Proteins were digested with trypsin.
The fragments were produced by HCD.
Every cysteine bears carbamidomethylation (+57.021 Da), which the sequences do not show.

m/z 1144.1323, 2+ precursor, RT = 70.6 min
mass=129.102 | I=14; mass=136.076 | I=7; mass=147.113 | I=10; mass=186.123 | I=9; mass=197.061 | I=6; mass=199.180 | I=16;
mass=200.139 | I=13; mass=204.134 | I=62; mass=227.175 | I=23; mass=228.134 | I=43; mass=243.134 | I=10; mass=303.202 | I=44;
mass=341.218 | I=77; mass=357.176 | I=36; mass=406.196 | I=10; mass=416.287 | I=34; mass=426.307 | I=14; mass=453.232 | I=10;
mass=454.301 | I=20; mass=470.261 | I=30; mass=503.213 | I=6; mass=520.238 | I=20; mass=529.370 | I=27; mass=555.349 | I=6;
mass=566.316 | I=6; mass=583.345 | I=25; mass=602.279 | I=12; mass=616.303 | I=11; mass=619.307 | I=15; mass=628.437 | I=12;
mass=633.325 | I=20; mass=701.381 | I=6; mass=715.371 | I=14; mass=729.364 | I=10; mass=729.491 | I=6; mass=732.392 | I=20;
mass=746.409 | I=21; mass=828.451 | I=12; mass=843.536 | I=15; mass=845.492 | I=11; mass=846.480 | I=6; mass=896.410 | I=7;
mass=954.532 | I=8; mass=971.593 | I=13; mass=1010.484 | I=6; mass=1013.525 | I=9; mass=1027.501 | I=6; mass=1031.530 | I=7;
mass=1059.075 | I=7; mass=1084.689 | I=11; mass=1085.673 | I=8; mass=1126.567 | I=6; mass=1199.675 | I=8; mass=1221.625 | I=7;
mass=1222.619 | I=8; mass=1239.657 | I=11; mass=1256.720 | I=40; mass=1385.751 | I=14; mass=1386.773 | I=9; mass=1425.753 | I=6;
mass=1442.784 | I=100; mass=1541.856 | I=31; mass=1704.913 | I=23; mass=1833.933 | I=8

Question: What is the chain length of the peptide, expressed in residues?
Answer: Its length is 21 residues.

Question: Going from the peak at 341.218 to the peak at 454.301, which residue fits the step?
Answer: It works out to 113.083, which fits leucine or isoleucine (L/I) (residue mass 113.084).

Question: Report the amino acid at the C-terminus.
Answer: K = lysine.

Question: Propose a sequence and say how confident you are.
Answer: IINLEYVGEGDIQNTVLLVGK
Confidence: 0.99

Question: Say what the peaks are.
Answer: 129.102 = y(1)-H2O, 136.076 = imm. Y, 147.113 = y(1), 186.123 = y(2)-H2O, 199.180 = a(2), 200.139 = int(IN-CO), 204.134 = y(2), 227.175 = b(2), 228.134 = int(IN), 243.134 = int(LE), 303.202 = y(3), 341.218 = b(3), 357.176 = int(NLE), 406.196 = int(LEY), 416.287 = y(4), 426.307 = a(4), 454.301 = b(4), 470.261 = int(INLE), 520.238 = int(NLEY), 529.370 = y(5), 555.349 = a(5), 566.316 = b(5)-NH3, 583.345 = b(5), 628.437 = y(6), 729.491 = y(7), 746.409 = b(6), 828.451 = b(7)-NH3, 843.536 = y(8), 971.593 = y(9), 1013.525 = b(9)-H2O, 1031.530 = b(9), 1256.720 = y(12), 1385.751 = y(13), 1425.753 = y(14)-NH3, 1442.784 = y(14), 1541.856 = y(15), 1704.913 = y(16)

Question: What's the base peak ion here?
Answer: The peak at m/z 1442.784 belongs to y(14), i.e. the last 14 residues (GEGDIQNTVLLVGK), charge 1+.

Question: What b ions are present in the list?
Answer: b2, b3, b4, b5, b6 and b9.

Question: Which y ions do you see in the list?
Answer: y1, y2, y3, y4, y5, y6, y7, y8, y9, y12, y13, y14, y15 and y16.